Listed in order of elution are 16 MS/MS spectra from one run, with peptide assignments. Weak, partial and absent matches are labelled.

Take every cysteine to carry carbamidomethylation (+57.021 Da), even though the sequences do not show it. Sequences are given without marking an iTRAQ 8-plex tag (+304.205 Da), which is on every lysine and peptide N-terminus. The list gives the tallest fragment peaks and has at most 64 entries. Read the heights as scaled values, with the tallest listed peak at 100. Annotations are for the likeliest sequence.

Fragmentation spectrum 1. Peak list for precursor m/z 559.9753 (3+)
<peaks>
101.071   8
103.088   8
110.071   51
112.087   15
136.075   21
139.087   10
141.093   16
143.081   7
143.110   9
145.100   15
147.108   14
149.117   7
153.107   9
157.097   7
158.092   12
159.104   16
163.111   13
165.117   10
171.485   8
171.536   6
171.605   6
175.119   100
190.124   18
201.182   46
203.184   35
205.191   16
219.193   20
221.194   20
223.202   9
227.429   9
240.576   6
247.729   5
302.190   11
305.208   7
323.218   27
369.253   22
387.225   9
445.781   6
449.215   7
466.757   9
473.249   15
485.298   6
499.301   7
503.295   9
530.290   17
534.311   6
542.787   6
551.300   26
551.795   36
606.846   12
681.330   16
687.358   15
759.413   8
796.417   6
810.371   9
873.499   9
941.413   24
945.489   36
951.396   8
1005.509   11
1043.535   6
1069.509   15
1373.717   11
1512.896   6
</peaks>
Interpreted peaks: y1 175.119, y7 941.413, imm(Y) 136.075, y5 681.330, imm(R-NH3) 112.087, y1-NH3 158.092, b5^2 606.846, y6 810.371, imm(Q) 101.071, b3^2 499.301, y3-NH3 449.215
Candidates, best first:
1) KMETNYQR, 99%
Modifications: only the fixed ones | Elemental formula: C58[13C]14H120N20[15N]2O21S

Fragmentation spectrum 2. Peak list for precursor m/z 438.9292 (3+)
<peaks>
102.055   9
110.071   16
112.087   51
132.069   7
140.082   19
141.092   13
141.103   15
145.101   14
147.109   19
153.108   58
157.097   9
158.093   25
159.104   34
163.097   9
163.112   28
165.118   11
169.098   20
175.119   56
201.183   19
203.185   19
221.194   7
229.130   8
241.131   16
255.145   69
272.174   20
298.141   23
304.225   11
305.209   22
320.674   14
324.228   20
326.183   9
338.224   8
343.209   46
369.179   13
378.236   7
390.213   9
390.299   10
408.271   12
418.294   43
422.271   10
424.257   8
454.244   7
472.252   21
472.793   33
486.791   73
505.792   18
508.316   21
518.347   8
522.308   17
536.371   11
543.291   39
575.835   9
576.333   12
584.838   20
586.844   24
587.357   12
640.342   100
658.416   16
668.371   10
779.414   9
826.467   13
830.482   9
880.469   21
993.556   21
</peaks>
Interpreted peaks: y6 640.342, b6^2 486.791, y2-NH3 255.145, y1 175.119, imm(R-NH3) 112.087, y3 343.209, b1 418.294, y5 543.291, y1-NH3 158.093, int PAE 298.141, y8-NH3 880.469, y4 472.252, int PA 169.098, y2 272.174, b7^2 522.308, b3-NH3 658.416, int PA-CO 141.103, y6^2 320.674, int PAEA 369.179, a1 390.299, b5^2 422.271, y3-NH3 326.183, y7-NH3 779.414, imm(E) 102.055, y7-NH3^2 390.213, b3^2 338.224, b4-NH3^2 378.236, y4-H2O 454.244
Candidates, best first:
1) LTRPAEAPR, 99%
Modifications: only the fixed ones | Elemental formula: C50[13C]7H99N18[15N]O16 | Protein match: Protein RRP5 homolog (PDCD11, A0A8C2R1B4)

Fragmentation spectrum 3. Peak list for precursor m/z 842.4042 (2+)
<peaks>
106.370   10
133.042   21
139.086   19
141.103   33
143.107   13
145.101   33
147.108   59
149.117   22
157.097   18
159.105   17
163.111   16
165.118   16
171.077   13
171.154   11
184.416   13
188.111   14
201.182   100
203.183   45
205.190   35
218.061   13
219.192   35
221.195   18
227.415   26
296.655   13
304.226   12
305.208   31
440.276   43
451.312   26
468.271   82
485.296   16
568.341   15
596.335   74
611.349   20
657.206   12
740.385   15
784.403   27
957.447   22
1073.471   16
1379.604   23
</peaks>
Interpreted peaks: b1 468.271, b2 596.335, a1 440.276, b4 784.403, y1 451.312, y5 957.447, imm(C(cam)) 133.042, y2 611.349, b6 1073.471, y3 740.385, a2 568.341
Candidates, best first:
1) YQMGCECK, 99%
Modifications: only the fixed ones | Elemental formula: C56[13C]14H114N18[15N]2O21S3

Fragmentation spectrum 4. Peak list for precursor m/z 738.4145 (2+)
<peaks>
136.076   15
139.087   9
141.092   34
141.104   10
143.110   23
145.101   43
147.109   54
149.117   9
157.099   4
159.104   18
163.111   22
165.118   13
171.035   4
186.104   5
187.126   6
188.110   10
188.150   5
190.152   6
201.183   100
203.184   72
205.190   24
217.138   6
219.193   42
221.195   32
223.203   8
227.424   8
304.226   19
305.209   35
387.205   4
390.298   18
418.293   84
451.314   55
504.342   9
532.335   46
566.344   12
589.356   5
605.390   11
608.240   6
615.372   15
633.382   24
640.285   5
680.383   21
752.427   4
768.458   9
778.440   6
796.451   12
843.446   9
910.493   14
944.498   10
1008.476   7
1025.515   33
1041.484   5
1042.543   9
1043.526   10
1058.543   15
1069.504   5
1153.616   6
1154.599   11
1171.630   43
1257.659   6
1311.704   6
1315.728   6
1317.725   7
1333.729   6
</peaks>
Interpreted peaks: b1 418.293, y1 451.314, b2 532.335, tag ion 305.209, b6 1025.515, b3 633.382, y3 680.383, a1 390.298, imm(Y) 136.076, y6 1058.543, b3-H2O 615.372, b5 910.493, b4 796.451, y2 566.344, a3 605.390, y5 944.498, y4 843.446, a2 504.342, b6-NH3 1008.476, b4-H2O 778.440
Candidates, best first:
1) LNTYNDK, 99%
Modifications: only the fixed ones | Elemental formula: C51[13C]14H106N16[15N]2O20

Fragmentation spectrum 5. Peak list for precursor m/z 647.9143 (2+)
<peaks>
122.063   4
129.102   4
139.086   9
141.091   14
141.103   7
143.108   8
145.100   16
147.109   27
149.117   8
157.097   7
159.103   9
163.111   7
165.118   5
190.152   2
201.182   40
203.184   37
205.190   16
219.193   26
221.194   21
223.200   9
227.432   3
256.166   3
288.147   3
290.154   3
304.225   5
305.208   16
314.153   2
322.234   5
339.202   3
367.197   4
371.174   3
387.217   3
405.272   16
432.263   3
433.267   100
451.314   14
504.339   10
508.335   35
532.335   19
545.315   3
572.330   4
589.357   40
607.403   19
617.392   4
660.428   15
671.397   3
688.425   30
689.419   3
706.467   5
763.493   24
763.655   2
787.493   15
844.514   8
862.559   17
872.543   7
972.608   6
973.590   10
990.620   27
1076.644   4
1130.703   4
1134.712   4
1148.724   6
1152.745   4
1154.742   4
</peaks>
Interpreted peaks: b1 433.267, b3 589.357, y2 508.335, b4 688.425, y5 763.493, y3 607.403, b2 532.335, y6 862.559, tag ion 305.208, a1 405.272, b5 787.493, a4 660.428, y1 451.314, a2 504.339, b6 844.514, int VG 157.097, y4 706.467, int VG-CO 129.102, b3-NH3 572.330, int VGV 256.166, b4-NH3 671.397
Candidates, best first:
1) QVGVVGK, 99%
Modifications: only the fixed ones | Elemental formula: C44[13C]14H103N15[15N]2O15

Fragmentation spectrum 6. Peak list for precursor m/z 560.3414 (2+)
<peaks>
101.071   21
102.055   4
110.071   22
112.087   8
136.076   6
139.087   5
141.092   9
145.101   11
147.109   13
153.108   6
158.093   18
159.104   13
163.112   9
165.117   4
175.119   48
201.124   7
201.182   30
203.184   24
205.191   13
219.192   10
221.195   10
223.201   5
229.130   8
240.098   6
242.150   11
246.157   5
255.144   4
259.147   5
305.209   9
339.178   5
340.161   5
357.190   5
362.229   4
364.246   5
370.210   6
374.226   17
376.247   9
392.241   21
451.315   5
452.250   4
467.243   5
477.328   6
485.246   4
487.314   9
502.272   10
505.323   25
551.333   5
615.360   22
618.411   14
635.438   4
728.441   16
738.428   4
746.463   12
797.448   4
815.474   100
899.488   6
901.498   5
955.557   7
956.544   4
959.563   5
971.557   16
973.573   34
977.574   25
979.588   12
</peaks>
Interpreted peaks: y1 175.119, b2 505.323, y5 615.360, b1 392.241, imm(Q) 101.071, y1-NH3 158.093, y6 728.441, b3 618.411, b4 746.463, y4 502.272, b2-H2O 487.314, imm(R-NH3) 112.087, y2-NH3 229.130, a2 477.328, int LQQ 370.210, p-H2O^2 551.333, y3-NH3 357.190, y2 246.157, a1 364.246, y4-NH3 485.246
Candidates, best first:
1) SILQQAR, 65%
2) SLLQQAR, 35%

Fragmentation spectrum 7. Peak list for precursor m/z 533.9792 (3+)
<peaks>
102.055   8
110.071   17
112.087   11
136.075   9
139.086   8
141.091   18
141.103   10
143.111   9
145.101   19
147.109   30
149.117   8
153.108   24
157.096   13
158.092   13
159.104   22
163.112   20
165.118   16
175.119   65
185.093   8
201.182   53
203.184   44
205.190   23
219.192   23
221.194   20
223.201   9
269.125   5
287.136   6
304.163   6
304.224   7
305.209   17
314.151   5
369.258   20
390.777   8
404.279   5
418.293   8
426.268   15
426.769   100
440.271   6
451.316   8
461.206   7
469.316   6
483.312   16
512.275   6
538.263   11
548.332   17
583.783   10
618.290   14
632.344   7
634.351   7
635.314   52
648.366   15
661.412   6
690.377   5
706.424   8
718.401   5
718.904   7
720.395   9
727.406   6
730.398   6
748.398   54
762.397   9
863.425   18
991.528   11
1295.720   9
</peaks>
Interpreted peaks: b2^2 426.769, y1 175.119, y6 748.398, y5 635.314, b1^2 369.258, y7 863.425, b3^2 483.312, y5-NH3 618.290, y1-NH3 158.092, imm(R-NH3) 112.087, y4 538.263, imm(E) 102.055, int PSFE 461.206, y2 304.163, y2-NH3 287.136
Candidates, best first:
1) KDIPSFER, 99%
Modifications: only the fixed ones | Elemental formula: C58[13C]14H118N18[15N]2O20

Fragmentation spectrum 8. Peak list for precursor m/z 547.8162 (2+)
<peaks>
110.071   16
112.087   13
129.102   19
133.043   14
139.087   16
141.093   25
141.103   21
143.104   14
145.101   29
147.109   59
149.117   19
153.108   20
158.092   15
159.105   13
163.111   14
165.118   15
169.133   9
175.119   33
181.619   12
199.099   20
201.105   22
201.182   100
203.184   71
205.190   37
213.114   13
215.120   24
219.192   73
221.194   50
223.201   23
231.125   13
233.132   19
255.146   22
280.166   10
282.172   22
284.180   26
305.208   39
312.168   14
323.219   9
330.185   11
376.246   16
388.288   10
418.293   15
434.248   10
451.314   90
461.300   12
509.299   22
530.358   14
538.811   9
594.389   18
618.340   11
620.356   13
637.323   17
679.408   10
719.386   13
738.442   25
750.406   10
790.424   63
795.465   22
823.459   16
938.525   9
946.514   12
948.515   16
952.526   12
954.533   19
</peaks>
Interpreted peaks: y1 175.119, b3 637.323, b1 376.246, y1-NH3 158.092, imm(C(cam)) 133.043, imm(R-NH3) 112.087, y6 719.386, y5 618.340, b4 750.406, p-H2O^2 538.811
Candidates, best first:
1) ATCLLGR, 90%
Modifications: only the fixed ones | Elemental formula: C39[13C]7H83N14[15N]O13S

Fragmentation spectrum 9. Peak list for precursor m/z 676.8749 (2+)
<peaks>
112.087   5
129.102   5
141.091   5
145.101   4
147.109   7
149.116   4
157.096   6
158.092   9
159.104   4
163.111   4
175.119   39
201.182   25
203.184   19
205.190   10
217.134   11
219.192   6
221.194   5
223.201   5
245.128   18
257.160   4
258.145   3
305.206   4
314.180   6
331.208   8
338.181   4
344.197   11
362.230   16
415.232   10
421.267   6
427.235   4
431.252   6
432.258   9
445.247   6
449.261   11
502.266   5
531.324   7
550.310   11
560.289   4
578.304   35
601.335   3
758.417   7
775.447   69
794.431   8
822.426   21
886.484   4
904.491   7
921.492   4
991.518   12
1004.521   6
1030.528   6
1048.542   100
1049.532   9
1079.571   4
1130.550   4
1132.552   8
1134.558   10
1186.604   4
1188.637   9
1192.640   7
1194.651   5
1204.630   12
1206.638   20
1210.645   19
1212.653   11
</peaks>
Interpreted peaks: y7 775.447, y1 175.119, b3 578.304, b5 822.426, int PF 245.128, b1 362.230, y9 991.518, int PFV 344.197, a3 550.310, b2 449.261, int PF-CO 217.134, y4-NH3 415.232, y1-NH3 158.092, y4 432.258, a5 794.431, y3 331.208, y7-NH3 758.417, y5 531.324, y8 904.491, b2-H2O 431.252, b7-H2O 1004.521, int GV 157.096, y3-NH3 314.180, a2 421.267, int PFVT 445.247, imm(R-NH3) 112.087, int PFVTG 502.266, int GV-CO 129.102, b6 921.492, b3-H2O 560.289, b8 1079.571, y2-NH3 257.160, y8-H2O 886.484, int VTG 258.145, int PFVTGV 601.335
Candidates, best first:
1) GSEPFVTGVR, 99%
Modifications: only the fixed ones | Elemental formula: C53[13C]7H97N16[15N]O18

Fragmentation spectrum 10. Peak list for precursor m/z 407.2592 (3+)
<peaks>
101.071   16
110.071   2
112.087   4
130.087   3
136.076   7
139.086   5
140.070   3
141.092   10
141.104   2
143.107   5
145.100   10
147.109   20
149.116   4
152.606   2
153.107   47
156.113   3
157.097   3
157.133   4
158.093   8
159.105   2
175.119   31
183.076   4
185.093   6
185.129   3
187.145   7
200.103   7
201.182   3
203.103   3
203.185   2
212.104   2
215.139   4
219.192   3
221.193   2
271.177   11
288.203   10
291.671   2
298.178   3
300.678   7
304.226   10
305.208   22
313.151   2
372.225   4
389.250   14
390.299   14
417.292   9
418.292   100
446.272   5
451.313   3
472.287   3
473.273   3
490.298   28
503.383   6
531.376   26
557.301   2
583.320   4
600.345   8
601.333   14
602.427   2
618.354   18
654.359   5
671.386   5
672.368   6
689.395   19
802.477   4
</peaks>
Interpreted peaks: b1 418.292, y1 175.119, y4 490.298, b2 531.376, y6 689.395, y5 618.354, imm(Q) 101.071, y3 389.250, y5-NH3 601.333, a1 390.299, y2-NH3 271.177, y2 288.203, y1-NH3 158.093, y5-H2O 600.345, int TL-CO 187.145, int AQ 200.103, y5-H2O^2 300.678, y6-NH3 672.368, a2 503.383, int TT-H2O 185.093, y6-H2O 671.386, int TL 215.139, imm(R-NH3) 112.087, y7 802.477, int LA-CO 157.133, y3-NH3 372.225, y4-H2O 472.287, y4-NH3 473.273, int LA 185.129, int TT 203.103, b3 602.427
Candidates, best first:
1) LLAQTTLR, 99%
Modifications: only the fixed ones | Elemental formula: C47[13C]7H98N15[15N]O15

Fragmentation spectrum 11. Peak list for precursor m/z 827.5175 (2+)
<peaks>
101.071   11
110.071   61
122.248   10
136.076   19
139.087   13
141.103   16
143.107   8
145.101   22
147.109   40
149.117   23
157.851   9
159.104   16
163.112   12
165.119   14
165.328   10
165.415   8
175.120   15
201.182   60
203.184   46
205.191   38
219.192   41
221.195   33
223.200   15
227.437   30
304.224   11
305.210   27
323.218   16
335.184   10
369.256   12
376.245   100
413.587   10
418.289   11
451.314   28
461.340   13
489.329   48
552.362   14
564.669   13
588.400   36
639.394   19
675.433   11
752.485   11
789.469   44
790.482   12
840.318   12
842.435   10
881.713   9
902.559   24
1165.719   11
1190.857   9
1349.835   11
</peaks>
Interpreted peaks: b1 376.245, b2 489.329, b5 789.469, b3 588.400, y1 451.314, tag ion 305.210, b6 902.559, y3 639.394, y2 552.362, a2 461.340, y8 1165.719, y4 752.485, b4 675.433
Candidates, best first:
1) ALVSNLISTK, 99%
Modifications: only the fixed ones | Elemental formula: C60[13C]14H132N18[15N]2O21

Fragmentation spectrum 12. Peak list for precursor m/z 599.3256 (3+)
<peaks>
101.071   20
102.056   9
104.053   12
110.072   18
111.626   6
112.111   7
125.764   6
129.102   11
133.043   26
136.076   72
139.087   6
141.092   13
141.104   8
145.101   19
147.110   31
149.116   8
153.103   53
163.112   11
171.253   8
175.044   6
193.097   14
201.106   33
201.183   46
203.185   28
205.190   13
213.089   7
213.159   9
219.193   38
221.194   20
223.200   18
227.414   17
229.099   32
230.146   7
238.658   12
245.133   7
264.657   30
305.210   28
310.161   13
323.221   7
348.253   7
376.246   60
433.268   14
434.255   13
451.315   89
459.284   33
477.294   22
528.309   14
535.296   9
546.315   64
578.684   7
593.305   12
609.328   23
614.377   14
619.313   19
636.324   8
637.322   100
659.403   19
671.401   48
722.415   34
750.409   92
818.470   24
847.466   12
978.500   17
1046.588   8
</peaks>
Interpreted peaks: b3 637.322, b4 750.409, y1 451.315, imm(Y) 136.076, b1 376.246, y3 671.401, a4 722.415, int PM-CO 201.106, b2-H2O 459.284, int PM 229.099, tag ion 305.210, imm(C(cam)) 133.043, y4 818.470, a3 609.328, b2 477.294, b3-H2O 619.313, b6 978.500, y2 614.377, imm(M) 104.053, b5 847.466, a1 348.253
Candidates, best first:
1) ATCLPMFGYK, 99%
Modifications: only the fixed ones | Elemental formula: C68[13C]14H130N18[15N]2O20S2

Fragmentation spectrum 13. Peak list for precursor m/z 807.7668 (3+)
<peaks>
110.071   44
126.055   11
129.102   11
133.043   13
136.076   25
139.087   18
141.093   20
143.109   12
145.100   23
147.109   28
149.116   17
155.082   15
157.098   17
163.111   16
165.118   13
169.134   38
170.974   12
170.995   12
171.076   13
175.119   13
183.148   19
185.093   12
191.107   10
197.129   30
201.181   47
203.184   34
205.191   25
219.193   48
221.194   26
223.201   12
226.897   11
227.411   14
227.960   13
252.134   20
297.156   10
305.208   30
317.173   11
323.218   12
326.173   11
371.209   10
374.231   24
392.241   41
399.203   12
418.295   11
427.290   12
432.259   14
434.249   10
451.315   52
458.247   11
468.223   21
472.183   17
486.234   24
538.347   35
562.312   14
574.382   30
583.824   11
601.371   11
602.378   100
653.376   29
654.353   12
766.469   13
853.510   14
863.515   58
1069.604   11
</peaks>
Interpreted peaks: b3 602.378, y5 863.515, y1 451.315, b1 392.241, y2 538.347, a3 574.382, y3 653.376, int PPGFS 486.234, int PPG 252.134, int PVCD 472.183, b6 853.510, y5^2 432.259, imm(C(cam)) 133.043, y4 766.469, int PPGF 399.203, int DPL 326.173, b8-H2O 1069.604
Candidates, best first:
1) SPLPPGFSPVCDPLDSK, 99%
Modifications: only the fixed ones | Elemental formula: C95[13C]14H173N25[15N]2O32S

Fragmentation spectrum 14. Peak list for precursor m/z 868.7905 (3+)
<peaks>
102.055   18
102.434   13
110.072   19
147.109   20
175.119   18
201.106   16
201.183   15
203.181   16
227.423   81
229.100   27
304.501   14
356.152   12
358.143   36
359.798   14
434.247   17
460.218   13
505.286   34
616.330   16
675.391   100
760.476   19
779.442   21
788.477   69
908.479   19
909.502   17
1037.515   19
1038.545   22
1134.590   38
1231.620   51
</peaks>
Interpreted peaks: b4 675.391, b5 788.477, y10 1231.620, y9 1134.590, int PME 358.143, b2 505.286, int PM 229.100, y6 779.442, y8 1037.515, y7 908.479, y1 175.119, imm(E) 102.055, y10^2 616.330, int PM-CO 201.106
Candidates, best first:
1) AELGIPMEEVPPEEINYLTR, 90%
Modifications: only the fixed ones | Elemental formula: C109[13C]7H186N27[15N]O37S

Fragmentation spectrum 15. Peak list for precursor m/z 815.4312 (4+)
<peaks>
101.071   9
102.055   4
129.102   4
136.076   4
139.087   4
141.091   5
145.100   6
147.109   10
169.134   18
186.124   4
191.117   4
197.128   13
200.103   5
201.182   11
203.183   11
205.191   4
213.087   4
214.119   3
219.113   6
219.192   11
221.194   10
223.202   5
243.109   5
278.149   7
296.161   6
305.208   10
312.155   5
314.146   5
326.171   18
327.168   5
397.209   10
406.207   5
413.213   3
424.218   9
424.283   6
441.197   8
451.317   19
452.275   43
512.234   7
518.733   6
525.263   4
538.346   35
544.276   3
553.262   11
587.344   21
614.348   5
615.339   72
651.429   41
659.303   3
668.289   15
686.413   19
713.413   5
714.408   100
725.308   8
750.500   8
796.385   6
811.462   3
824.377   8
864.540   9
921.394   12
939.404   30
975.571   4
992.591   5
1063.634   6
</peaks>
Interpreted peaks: b3 714.408, b2 615.339, b1 452.275, y3 651.429, y2 538.346, a2 587.344, y1 451.317, a3 686.413, int PVE 326.171, int VP-CO 169.134, int PPTQED 668.289, int VP 197.128, int PPTQE 553.262, tag ion 305.208, y5 864.540, imm(Q) 101.071, int PPTQ 424.218, int DPVE 441.197, y4 750.500, int PPT-H2O 278.149, int AF 219.113, a1 424.283, int PPT 296.161, y7 1063.634, int VDP 312.155, int AQ 200.103, y6 992.591, int QN 243.109, int AQN 314.146, imm(Y) 136.076, int DP 213.087, imm(E) 102.055, y6-NH3 975.571, int NV-CO 186.124, int AF-CO 191.117, int NV 214.119, int PVEAF 544.276, int AQNV 413.213, b4 811.462
Candidates, best first:
1) FYVPPTQEDGVDPVEAFAQNVLSK, 90%
Modifications: only the fixed ones | Elemental formula: C135[13C]14H228N34[15N]2O45

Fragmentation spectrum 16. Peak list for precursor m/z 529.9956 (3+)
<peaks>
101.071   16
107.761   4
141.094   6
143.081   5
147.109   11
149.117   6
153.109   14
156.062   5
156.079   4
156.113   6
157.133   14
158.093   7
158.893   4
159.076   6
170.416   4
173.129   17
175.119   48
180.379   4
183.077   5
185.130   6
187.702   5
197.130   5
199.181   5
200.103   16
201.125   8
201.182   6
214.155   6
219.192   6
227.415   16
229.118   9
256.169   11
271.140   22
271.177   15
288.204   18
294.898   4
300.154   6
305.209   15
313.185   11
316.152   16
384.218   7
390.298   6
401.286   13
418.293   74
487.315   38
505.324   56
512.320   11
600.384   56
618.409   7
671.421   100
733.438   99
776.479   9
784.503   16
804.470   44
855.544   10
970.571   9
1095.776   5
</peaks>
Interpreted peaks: y6 671.421, b4 733.438, b1 418.293, y5 600.384, b2 505.324, y1 175.119, b5 804.470, b2-H2O 487.315, int AAQ 271.140, y2 288.204, int SI-CO 173.129, imm(Q) 101.071, int SID 316.152, int AQ 200.103, y7 784.503, y2-NH3 271.177, int AI-CO 157.133, y3 401.286, y4-NH3 512.320, int AQL 313.185, y8 855.544, y9 970.571, a5 776.479, int ID 229.118, int SI 201.125, b3 618.409, y1-NH3 158.093, int IDA 300.154, a1 390.298, int AI 185.130, int AA 143.081
Candidates, best first:
1) LSIDAIAAQLLR, 99%
Modifications: only the fixed ones | Elemental formula: C64[13C]7H126N19[15N]O20 | Protein match: RAB11 binding and LisH domain, coiled-coil and HEAT repeat containing (RELCH, A0A8C2QZ89)

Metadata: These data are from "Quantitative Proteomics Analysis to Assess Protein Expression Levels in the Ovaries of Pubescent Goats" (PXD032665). The sample is from Capra hircus. Sample details: strain: Anhui white goat; material: ovary; itraq mix: prepubertal and pubertal ovaries. The protein sample was treated with trypsin for digestion. Acquired on Q Exactive HF.